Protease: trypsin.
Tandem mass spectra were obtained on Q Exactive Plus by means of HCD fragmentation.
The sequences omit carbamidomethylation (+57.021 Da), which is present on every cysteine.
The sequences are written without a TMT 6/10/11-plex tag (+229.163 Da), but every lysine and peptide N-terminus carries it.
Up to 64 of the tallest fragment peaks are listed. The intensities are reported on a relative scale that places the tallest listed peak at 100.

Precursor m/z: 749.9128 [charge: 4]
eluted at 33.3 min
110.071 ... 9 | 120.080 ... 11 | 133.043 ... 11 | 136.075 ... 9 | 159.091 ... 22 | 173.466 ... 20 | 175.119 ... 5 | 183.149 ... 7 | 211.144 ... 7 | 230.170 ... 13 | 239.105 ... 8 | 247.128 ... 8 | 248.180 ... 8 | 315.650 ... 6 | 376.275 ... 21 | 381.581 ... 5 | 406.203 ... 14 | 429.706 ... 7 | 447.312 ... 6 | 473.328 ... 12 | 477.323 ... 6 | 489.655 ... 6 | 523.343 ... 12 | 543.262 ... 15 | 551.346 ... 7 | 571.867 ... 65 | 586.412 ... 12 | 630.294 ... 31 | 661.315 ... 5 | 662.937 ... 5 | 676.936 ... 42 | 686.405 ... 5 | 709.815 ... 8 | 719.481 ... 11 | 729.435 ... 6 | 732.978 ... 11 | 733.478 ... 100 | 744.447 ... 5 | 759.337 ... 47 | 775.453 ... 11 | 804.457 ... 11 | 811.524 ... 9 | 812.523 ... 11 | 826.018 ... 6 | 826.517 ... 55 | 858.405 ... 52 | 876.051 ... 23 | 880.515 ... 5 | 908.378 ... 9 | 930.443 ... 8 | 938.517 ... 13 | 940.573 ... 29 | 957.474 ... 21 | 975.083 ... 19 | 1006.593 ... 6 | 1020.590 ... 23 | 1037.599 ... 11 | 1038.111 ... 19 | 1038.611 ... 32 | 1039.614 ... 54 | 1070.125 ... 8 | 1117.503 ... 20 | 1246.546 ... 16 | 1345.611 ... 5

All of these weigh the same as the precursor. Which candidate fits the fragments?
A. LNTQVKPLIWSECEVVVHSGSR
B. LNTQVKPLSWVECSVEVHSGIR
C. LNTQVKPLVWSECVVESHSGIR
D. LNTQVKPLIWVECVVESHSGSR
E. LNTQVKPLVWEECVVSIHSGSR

Option: D; peptide: LNTQVKPLIWVECVVESHSGSR.

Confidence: 0.99
Assignments:
- y1, 175.119
- y4, 406.203
- y5, 543.262
- y6, 630.294
- y6^2, 315.650
- y7, 759.337
- y8, 858.405
- y8^2, 429.706
- y9, 957.474
- y10, 1117.503
- y11, 1246.546
- y12, 1345.611
- b4, 686.405
- b6^2, 571.867
- b8^2, 676.936
- b9^2, 733.478
- b10^2, 826.517
- b11^2, 876.051
- b12^2, 940.573
- b13^2, 1020.590
- b14^2, 1070.125
- internal PL-28, 183.149
- internal PL, 211.144
- imm(H), 110.071
- imm(C(cam)), 133.043
- imm(W), 159.091
- tag ion, 230.170